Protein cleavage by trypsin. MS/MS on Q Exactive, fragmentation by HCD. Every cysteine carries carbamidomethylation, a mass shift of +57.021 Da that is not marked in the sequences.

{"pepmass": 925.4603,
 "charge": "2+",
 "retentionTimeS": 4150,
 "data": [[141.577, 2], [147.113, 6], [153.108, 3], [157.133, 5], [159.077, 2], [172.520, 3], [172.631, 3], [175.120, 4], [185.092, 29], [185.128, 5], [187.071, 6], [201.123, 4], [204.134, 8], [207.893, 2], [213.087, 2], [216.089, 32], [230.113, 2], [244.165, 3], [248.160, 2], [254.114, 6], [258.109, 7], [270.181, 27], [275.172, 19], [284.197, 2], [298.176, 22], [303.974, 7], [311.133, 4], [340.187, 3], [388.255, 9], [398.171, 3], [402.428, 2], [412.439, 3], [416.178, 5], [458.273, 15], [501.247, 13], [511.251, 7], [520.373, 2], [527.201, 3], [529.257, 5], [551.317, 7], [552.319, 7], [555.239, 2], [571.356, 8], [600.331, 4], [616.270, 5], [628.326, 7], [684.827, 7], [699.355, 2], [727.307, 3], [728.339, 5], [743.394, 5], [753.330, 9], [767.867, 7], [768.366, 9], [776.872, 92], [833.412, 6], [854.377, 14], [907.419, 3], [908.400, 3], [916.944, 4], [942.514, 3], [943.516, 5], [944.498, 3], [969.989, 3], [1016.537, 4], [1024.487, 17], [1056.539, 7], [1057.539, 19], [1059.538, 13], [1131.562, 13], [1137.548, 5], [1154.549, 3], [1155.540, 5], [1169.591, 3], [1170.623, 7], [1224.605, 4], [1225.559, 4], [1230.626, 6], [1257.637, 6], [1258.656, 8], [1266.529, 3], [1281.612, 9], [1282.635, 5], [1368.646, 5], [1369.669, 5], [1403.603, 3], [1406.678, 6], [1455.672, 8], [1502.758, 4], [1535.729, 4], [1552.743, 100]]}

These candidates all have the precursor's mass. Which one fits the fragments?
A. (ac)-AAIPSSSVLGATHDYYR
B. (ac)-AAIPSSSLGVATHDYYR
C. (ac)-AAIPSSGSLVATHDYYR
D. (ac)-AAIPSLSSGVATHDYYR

Answer: C
Matched b and y fragment ions: 15 for A, 16 for B, 18 for C and 15 for D.

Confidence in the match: confident, 99%
Fragment ions: 157.133 is AI-CO internal, 175.120 is y1, 185.092 is b2, 185.128 is AI internal, 201.123 is SL internal, 270.181 is a3, 284.197 is LVA internal, 298.176 is b3, 416.178 is PSSGS internal, 501.247 is y3, 529.257 is PSSGSL internal, 616.270 is y4, 684.827 is y12 2+, 728.339 is y13 2+, 753.330 is y5, 767.867 is y14-H2O 2+, 768.366 is y14-NH3 2+, 776.872 is y14 2+, 833.412 is y15 2+, 854.377 is y6, 907.419 is y7-H2O, 908.400 is y7-NH3, 916.944 is precursor-NH3 2+, 1024.487 is y8, 1137.548 is y9, 1224.605 is y10, 1281.612 is y11, 1368.646 is y12, 1455.672 is y13, 1535.729 is y14-NH3, 1552.743 is y14
Probable co-eluting peptide: GEADAM(ox)SLDGGYLYIAGK [z=2] - 147.113 is y1, 187.071 is b2, 204.134 is y2, 258.109 is b3, 275.172 is y3, 388.255 is y4, 551.317 is y5, 1056.539 is y10